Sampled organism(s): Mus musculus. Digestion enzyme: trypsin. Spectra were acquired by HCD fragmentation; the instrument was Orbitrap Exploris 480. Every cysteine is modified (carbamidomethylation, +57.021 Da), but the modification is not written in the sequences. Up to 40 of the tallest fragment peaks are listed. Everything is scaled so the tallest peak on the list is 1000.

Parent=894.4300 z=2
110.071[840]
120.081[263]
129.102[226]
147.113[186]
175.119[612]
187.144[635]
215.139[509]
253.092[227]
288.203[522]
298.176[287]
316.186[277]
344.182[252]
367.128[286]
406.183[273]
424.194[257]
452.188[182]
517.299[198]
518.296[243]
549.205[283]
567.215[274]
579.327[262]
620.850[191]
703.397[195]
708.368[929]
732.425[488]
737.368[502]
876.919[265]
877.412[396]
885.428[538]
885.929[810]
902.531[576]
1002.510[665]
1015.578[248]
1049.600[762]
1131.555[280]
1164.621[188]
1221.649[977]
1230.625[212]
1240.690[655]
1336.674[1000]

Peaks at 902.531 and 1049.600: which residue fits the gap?
Gap of 147.069 observed, consistent with residue mass 147.068 for phenylalanine (F).

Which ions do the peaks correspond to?
y1: 175.119
y2: 288.203
y4: 518.296
y6: 732.425
y8: 902.531
y9: 1049.600
y10: 1164.621
y11: 1221.649
y12: 1336.674
y13^2+: 737.368
b4: 452.188
b5: 567.215
b5-H2O: 549.205
a4: 424.194
parent-H2O^2+: 885.428
int IT-CO: 187.144
int IT: 215.139
int HD: 253.092
int TLT-H2O: 298.176
int TLT: 316.186
int LTE: 344.182
imm. H: 110.071
imm. F: 120.081
parent-H2O^2+ 13C: 885.929

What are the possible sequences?
EANHDGDFGITLTELR
How sure: very high, 99%

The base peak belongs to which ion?
The peak at m/z 1336.674 is assigned to y12, which represents the last 12 residues (DGDFGITLTELR), charge 1+.

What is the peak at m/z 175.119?
m/z 175.119 = y1; the last residue (R), charge 1+.

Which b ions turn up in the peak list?
b4 and b5.